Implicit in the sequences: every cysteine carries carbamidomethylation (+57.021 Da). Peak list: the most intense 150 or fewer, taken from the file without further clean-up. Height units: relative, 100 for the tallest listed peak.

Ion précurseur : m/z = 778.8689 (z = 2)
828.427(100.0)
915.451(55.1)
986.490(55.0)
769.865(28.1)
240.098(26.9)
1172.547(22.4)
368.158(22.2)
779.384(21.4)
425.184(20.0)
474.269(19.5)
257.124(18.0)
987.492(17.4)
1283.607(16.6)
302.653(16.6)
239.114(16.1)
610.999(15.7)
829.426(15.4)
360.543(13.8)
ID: QQQGEASPAADAGQAK
Estimated confidence: fairly high, 90%
Chemical formula: C62H101N21O26 | Calculated mass: 1555.7227 Da | Precursor error: +0.4 ppm | Matched intensity: 87% | Cleavages seen: 6 of 15 | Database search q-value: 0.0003
Ion assignments: y9 (828.427), y10 (915.451), y11 (986.490), precursor-H2O²⁺ (769.865), b2-NH3 (240.098), y13 (1172.547), b3-NH3 (368.158), b4-NH3 (425.184), y5 (474.269), b2 (257.124), y11+i (987.492), y14-NH3 (1283.607), b2-H2O (239.114), y9+i (829.426)

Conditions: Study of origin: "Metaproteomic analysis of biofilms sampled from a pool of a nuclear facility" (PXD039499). Biofilms were scraped from the walls of a nuclear facility storage pool at four locations. Each sample was analysed once by metaproteomics to identify taxa and compare the functions of the two main genera. Sample details: organism: biofilm bacterial community (Sphingomonas, Caulobacter, Acidovorax); material: biofilm scraped from pool wall; setting: storage pool for radioactive materials in a nuclear facility. Cleavage enzyme: trypsin. Data were collected on Q Exactive HF.